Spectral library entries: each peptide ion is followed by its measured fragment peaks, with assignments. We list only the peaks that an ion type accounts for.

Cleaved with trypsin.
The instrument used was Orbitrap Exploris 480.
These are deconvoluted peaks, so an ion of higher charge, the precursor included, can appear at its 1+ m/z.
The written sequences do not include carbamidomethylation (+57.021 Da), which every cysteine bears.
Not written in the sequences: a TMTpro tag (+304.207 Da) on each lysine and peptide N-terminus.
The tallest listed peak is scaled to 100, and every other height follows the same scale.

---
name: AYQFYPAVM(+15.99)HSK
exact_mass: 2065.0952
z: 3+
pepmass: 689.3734
productMz: [110.071, 120.080, 136.075, 141.102, 169.097, 268.165, 305.214, 329.204, 338.208, 348.255, 376.251, 379.726, 411.726, 415.201, 451.319, 538.351, 539.312, 545.304, 639.377, 667.372, 675.408, 758.447, 786.445, 814.440, 822.445, 857.512, 949.509, 977.500, 1025.603, 1145.588]
int: [43, 84, 83, 7, 19, 10, 19, 5, 27, 7, 23, 10, 4, 9, 36, 72, 36, 6, 5, 100, 44, 32, 23, 99, 9, 7, 20, 81, 53, 6]
assignment: ["imm. H", "imm. F", "imm. Y", "internal PA-CO", "internal PA", "internal PAV", "tag ion", "y3-H2O++", "y3++", "a1", "b1", "y4-CH4SO++", "y4++", "internal PAVM(+15.99)", "y1", "y2", "b2", "y7++", "a3", "b3", "y3", "y4-CH4SO", "a4", "b4", "y4", "y5-CH4SO", "a5", "b5", "y7-CH4SO", "b7"]
Assignment confidence: 0.99

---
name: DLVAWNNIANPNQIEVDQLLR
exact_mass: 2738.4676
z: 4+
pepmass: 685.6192
productMz: [159.091, 175.118, 283.139, 305.213, 397.182, 420.240, 529.342, 533.323, 632.392, 644.370, 703.429, 743.441, 872.480, 985.565]
int: [92, 22, 18, 26, 14, 28, 48, 55, 68, 17, 100, 28, 67, 41]
assignment: ["imm. W", "y1", "internal ANP", "tag ion", "internal ANPN", "b1", "y4", "b2", "b3", "y5", "b4", "y6", "y7", "y8"]
Assignment confidence: 0.90